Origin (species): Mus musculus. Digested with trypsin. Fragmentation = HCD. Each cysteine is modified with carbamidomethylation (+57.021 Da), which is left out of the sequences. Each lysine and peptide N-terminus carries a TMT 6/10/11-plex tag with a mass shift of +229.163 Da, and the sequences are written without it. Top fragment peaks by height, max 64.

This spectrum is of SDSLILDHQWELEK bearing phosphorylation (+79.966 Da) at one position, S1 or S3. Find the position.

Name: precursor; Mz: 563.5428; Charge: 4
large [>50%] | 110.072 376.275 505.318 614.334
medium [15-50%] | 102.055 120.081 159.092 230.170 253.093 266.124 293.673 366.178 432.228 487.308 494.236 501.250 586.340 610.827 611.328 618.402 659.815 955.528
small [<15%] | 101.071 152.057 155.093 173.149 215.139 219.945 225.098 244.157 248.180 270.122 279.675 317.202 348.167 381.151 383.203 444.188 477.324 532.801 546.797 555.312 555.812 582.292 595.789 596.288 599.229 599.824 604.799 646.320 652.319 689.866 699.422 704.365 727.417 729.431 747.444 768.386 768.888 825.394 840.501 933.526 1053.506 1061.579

The peptide is SDS[Phospho]LILDHQWELEK, with the modification on S3. A fit to b1 at 317.202 and b2 at 432.228 is obtained with S3 and not with S1.

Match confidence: 0.99
Assignments: 101.071 is immonium Q | 102.055 is immonium E | 110.072 is immonium H | 159.092 is immonium W | 225.098 is DH-CO internal | 230.170 is cleaved tag | 244.157 is y2-H2O 2+ | 253.093 is DH internal | 266.124 is HQ internal | 317.202 is b1 | 366.178 is LDH internal | 376.275 is y1 | 381.151 is DHQ internal | 432.228 is b2 | 444.188 is QWE internal | 487.308 is y2-H2O | 494.236 is LDHQ internal | 501.250 is b3-H3PO4 | 505.318 is y2 | 546.797 is b8-H3PO4 2+ | 595.789 is b8 2+ | 599.229 is b3 | 599.824 is y7 2+ | 610.827 is b9-H3PO4 2+ | 614.334 is b4-H3PO4 | 618.402 is y3 | 659.815 is b9 2+ | 727.417 is b5-H3PO4 | 729.431 is y4-H2O | 747.444 is y4 | 768.386 is b11-H3PO4 2+ | 825.394 is b5 | 840.501 is b6-H3PO4 | 933.526 is y5 | 955.528 is b7-H3PO4 | 1053.506 is b7 | 1061.579 is y6